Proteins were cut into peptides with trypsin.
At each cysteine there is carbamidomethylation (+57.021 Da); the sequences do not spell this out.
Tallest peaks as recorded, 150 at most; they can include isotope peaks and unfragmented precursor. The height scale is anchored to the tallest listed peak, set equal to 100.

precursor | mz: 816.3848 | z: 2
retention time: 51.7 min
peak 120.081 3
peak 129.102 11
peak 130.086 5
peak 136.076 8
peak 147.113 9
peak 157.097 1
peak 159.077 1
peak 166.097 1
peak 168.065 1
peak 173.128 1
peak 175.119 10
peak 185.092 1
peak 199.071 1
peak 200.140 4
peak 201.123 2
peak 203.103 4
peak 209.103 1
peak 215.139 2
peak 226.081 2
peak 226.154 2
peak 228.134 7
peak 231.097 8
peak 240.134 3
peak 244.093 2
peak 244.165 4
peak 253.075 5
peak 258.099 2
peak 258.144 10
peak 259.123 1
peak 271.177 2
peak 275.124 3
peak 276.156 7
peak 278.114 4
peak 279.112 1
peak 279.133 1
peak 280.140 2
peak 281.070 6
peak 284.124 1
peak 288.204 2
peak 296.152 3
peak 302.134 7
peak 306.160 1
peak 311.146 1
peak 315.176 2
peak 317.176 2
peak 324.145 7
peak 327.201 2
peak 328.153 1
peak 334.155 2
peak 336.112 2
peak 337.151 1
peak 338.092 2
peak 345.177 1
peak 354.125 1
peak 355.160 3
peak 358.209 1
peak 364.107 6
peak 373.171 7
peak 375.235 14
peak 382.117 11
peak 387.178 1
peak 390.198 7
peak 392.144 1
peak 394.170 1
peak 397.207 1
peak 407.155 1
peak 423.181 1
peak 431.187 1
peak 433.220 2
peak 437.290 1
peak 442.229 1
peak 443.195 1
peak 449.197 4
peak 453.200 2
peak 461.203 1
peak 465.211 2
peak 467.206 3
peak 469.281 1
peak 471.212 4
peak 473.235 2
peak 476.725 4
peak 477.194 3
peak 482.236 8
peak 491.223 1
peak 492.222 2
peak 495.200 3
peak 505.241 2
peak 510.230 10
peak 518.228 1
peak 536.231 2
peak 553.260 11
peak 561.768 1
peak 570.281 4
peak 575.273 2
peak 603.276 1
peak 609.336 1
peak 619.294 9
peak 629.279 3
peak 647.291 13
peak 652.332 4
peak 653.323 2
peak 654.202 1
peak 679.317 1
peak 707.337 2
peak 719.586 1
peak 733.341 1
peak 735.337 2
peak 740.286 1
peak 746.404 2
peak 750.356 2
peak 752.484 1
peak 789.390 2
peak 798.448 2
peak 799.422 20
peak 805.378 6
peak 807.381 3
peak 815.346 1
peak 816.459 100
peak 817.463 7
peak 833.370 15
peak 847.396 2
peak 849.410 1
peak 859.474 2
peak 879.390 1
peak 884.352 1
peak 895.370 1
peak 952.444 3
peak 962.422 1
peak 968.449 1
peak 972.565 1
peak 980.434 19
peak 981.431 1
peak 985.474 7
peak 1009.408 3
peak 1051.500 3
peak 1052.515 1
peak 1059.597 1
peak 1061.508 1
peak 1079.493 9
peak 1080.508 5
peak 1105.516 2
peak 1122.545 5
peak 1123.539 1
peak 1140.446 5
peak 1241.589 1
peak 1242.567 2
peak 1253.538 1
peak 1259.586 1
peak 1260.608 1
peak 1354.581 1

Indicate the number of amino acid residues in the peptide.
The peptide has 13 residues.

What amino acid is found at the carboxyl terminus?
Lysine [K].

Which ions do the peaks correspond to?
y1 +K (147.113); y2 +E (276.156); y3 +N (390.198); y4 +Y (553.260); y5 +V (652.332); y7 +WF (985.474); y8(2+) +H (561.768); y9 +H (1259.586); b2 +TE (231.097); b3 +A (302.134); b4 +A (373.171); b5 +H (510.230); b6 +H (647.291); b6(2+) (324.145); b7 +W (833.370); b8 +F (980.434); b9 +V (1079.493); b10 +Y (1242.567); y1-H2O (129.102); y1-NH3 (130.086); y2-H2O (258.144); y4-NH3 (536.231); y7-NH3 (968.449); y8-NH3 (1105.516); y9-H2O (1241.589); b3-H2O (284.124); b4-H2O (355.160); b5-H2O (492.222); b6-H2O (629.279); b8-H2O (962.422); a2 (203.103); a4 (345.177); a5 (482.236); a6 (619.294); a7 (805.378); a8 (952.444); parent-H2O(2+) (807.381); AH internal (209.103); NE-H2O internal (226.081); NE internal (244.093); HH internal (275.124); YN internal (278.114); AAH internal (280.140); WF-CO internal (306.160); WF internal (334.155); YNE internal (407.155); WFV internal (433.220); HHW internal (461.203); HWF internal (471.212); HWFV internal (570.281); immonium F (120.081); immonium Y (136.076); b8 13C (981.431)

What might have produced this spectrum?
{"TEAAHHWFVYNEK": "99%"}

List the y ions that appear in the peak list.
y1, y2, y3, y4, y5, y7, y8 and y9.

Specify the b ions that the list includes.
b2, b3, b4, b5, b6, b7, b8, b9 and b10.

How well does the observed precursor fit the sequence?
Calc. m/z 816.3837, error +1.4 ppm.

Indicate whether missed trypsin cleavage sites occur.
None.